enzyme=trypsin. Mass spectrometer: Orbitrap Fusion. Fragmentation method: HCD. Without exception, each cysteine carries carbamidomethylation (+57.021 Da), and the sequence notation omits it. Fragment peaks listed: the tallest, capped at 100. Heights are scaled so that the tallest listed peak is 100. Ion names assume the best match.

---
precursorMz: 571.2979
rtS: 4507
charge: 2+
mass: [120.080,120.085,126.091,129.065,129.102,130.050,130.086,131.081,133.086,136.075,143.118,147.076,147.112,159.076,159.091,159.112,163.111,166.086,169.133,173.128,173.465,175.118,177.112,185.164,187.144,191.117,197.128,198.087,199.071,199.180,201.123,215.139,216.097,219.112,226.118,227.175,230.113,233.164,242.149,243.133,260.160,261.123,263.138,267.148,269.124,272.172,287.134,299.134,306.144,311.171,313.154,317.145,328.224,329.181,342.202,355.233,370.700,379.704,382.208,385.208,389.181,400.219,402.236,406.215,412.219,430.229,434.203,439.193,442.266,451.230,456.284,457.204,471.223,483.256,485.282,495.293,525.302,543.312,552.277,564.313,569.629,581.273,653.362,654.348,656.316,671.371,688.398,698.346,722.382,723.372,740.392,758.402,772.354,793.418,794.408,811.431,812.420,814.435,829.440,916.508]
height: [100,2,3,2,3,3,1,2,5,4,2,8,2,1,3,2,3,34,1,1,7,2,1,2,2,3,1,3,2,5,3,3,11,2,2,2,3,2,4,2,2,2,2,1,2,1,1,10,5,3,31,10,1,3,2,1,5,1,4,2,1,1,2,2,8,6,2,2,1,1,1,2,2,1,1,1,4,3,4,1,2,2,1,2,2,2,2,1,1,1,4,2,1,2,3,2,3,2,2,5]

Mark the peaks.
[(120.080, "imm. F"), (166.086, "y1+"), (313.154, "y2+"), (216.097, "b2+"), (299.134, "b3-H2O+"), (317.145, "b3+"), (412.219, "b4-H2O+"), (430.229, "b4+"), (199.180, "internal IL-CO"), (306.144, "internal SAF"), (740.392, "b7-H2O+"), (242.149, "internal LQ"), (525.302, "b5-H2O+"), (311.171, "internal NTI-H2O"), (329.181, "internal NTI"), (198.087, "b2-H2O+"), (215.139, "internal TI"), (543.312, "b5+"), (812.420, "b8-NH3+"), (191.117, "internal AF-CO"), (811.431, "b8-H2O+"), (187.144, "internal TI-CO"), (219.112, "internal AF"), (758.402, "b7+"), (581.273, "y5-H2O+"), (671.371, "b6+"), (227.175, "internal IL"), (199.071, "b2-NH3+"), (434.203, "internal QSAF"), (654.348, "b6-NH3+"), (402.236, "a4+"), (471.223, "y4+"), (131.081, "internal SA-CO"), (829.440, "b8+"), (269.124, "internal QSA-H2O"), (442.266, "internal NTIL"), (197.128, "internal TI-H2O"), (653.362, "b6-H2O+"), (287.134, "internal QSA"), (400.219, "internal LQSA"), (355.233, "internal ILQ"), (159.076, "internal SA"), (456.284, "internal TILQ"), (328.224, "internal TIL")]

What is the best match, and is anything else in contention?
- TNTILQSAFF: 99%

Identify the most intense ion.
For m/z 120.080, the assignment is imm. F: the immonium ion of phenylalanine.

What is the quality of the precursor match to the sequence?
The mass error is -0.2 ppm, as the calculated m/z is 571.2980.

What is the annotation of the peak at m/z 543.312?
At m/z 543.312 the ion is b5+, which denotes the first 5 residues (TNTIL), charge 1+.

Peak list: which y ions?
y1, y2 and y4.